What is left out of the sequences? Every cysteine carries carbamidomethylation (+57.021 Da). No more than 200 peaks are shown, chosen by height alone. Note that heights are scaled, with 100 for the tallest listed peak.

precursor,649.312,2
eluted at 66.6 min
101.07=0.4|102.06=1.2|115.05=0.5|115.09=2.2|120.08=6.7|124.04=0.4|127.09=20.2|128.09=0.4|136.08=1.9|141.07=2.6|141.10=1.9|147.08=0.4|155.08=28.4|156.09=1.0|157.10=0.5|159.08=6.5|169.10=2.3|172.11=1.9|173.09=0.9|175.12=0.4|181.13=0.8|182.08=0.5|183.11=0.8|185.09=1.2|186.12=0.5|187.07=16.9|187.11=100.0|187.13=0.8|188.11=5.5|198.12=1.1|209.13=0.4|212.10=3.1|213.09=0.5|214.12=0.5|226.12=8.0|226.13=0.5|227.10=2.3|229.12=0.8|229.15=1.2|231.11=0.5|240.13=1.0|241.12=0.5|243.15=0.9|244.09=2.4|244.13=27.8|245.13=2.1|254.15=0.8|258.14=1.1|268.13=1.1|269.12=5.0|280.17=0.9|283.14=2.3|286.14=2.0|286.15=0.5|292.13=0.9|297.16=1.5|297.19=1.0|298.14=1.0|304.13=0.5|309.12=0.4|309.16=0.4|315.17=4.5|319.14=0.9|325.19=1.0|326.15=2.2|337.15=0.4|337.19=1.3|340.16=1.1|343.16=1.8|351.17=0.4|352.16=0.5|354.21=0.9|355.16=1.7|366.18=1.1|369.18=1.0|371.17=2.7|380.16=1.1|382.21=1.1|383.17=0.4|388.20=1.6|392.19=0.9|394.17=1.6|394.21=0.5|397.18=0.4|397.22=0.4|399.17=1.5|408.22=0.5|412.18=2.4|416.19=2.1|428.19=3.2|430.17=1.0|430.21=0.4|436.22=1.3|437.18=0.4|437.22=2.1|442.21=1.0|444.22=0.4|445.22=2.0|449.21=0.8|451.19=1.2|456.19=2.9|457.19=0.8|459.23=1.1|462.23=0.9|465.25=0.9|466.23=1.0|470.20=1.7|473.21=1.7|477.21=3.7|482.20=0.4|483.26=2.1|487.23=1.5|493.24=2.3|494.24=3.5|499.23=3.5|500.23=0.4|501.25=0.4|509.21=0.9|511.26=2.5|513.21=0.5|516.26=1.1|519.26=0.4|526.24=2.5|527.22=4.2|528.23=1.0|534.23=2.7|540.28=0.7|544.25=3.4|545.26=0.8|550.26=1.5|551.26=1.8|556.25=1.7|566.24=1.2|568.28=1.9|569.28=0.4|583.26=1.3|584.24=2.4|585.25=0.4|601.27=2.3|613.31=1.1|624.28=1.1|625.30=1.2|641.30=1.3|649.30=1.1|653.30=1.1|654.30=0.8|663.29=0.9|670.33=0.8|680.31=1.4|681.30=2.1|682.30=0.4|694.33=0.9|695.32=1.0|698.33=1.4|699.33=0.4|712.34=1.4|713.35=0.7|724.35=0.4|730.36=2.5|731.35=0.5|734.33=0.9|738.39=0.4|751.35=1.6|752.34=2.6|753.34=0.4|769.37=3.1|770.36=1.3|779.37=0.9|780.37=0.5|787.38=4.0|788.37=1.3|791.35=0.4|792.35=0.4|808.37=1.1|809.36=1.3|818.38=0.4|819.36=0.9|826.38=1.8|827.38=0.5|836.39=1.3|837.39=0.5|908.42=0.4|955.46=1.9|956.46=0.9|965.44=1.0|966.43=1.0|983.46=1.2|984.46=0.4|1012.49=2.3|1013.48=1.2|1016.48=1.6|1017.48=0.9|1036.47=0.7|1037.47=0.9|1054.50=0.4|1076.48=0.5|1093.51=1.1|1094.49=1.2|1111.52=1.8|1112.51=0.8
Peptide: GEVGPAGPNGFAGPA
Estimated confidence: high, 99%
Other candidates: none found
Molecular formula: C57H84N16O19; Matched intensity: 67%; Backbone bonds with an ion: 10 of 14; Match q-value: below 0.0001; Source protein: Collagen alpha-2(I) chain (COL1A2, P08123); Residues: 715-729; Precursor neutral mass: 1296.609 Da; Termini: one end was not made by the enzyme; Residues the ladder does not order: G1-E2, P5-A6, P8-N9, P14-A15
Fragment assignments: 102.06: imm. E, 120.08: imm. F, 127.09: internal-GP-CO, 128.09: internal-GP-CO M+1, 155.08: internal-GP, 156.09: internal-GP M+1, 157.10: internal-VG, 159.08: a2, 169.10: y2-H2O, 187.07: b2, 187.11: y2, 188.11: y2 M+1, 212.10: internal-PN, 226.12: y3-H2O, 229.12: internal-EV, 244.13: y3, 245.13: y3 M+1, 254.15: internal-VGP, 258.14: a3, 268.13: b3-H2O, 269.12: internal-GPN, 283.14: internal-GPAG, 286.14: b3, 297.16: y4-H2O, 315.17: y4, 319.14: internal-NGF, 325.19: internal-VGPA, 326.15: internal-GPNG, 340.16: internal-AGPN, 343.16: b4, 416.19: internal-PNGF, 437.22: internal-PAGPN, 462.23: y5, 483.26: a6, 487.23: internal-PNGFA, 493.24: b6-H2O, 494.24: internal-PAGPNG, 511.26: b6, 519.26: y6, 540.28: a7, 544.25: internal-PNGFAG, 545.26: internal-PNGFAG M+1, 550.26: b7-H2O, 568.28: b7, 569.28: b7 M+1, 730.36: y8, 731.35: y8 M+1, 779.37: b9, 787.38: y9, 788.37: y9 M+1, 818.38: b10-H2O, 819.36: b10-NH3, 836.39: b10, 837.39: b10 M+1, 955.46: y11, 956.46: y11 M+1, 965.44: b11-H2O, 966.43: b11-NH3, 983.46: b11, 984.46: b11 M+1, 1012.49: y12, 1013.48: y12 M+1, 1036.47: b12-H2O, 1037.47: b12-NH3, 1054.50: b12, 1093.51: b13-H2O, 1094.49: b13-NH3, 1111.52: b13, 1112.51: b13 M+1

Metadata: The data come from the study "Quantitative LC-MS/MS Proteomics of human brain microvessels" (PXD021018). The specimen is from Homo sapiens. Sample details: material: brain microvessels; extract: tryptic peptides (FASP). The proteins underwent trypsin digestion. Spectra were recorded on Q Exactive HF using HCD fragmentation.